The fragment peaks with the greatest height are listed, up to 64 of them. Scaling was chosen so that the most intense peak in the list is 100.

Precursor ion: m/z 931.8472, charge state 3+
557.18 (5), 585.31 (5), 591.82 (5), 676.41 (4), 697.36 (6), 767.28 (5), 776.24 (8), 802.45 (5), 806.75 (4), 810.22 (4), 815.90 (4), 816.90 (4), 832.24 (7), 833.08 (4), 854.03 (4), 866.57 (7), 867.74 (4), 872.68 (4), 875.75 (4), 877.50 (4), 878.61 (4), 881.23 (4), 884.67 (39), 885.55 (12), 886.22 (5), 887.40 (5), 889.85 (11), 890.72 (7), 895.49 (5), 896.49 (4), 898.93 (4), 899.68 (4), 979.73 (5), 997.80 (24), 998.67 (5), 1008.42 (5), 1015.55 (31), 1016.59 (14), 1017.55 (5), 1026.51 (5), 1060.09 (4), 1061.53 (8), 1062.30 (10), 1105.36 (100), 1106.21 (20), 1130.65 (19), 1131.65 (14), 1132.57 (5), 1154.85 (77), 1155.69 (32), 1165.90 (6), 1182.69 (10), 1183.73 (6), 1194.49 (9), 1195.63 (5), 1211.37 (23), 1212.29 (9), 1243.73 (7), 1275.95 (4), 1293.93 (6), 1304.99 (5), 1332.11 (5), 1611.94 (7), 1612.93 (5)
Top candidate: AN[+0.9840]GEIVSQIIRPTGLIDPEIVIESTK
Estimated confidence: high, 85%
Mass error: +0.9 ppm; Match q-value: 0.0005; Protein match: UvrABC system protein B (uvrB, Q5ZZN8); Position in protein: 427-452; Taxon: Mesomycoplasma hyopneumoniae; Observed mass: 2792.520 Da; Residues the ladder does not order: A1-G3, S7-Q8, P12-L15, P18-I20, V21-K26
Explained peaks: b6 = 585.31; y6 = 676.41; b15++ = 776.24; y16++ = 884.67; b17++ = 889.85; b9-H2O = 895.49; y18++ = 997.80; y9 = 1015.55; y9 isotope = 1016.59; b10 = 1026.51; y20++ = 1105.36; y10 = 1130.65; y10 isotope = 1131.65; y21++ = 1154.85; b11 = 1182.69; b11 isotope = 1183.73; y22++ = 1211.37; y11 = 1243.73; y23++ = 1275.95; y15 = 1611.94; y15 isotope = 1612.93

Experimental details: The study's record names Mesomycoplasma hyopneumoniae 232 and Mycoplasma feriruminatoris. Recorded for this sample: strain: 232; material: cells; medium: Hayflick medium without glucose with 0.5% sodium pyruvate; time: 48 h growth. Cleavage enzyme: trypsin. Spectra from LTQ Orbitrap Velos, fragmentation method CID. The fragment scans are low resolution (about ±0.5 m/z).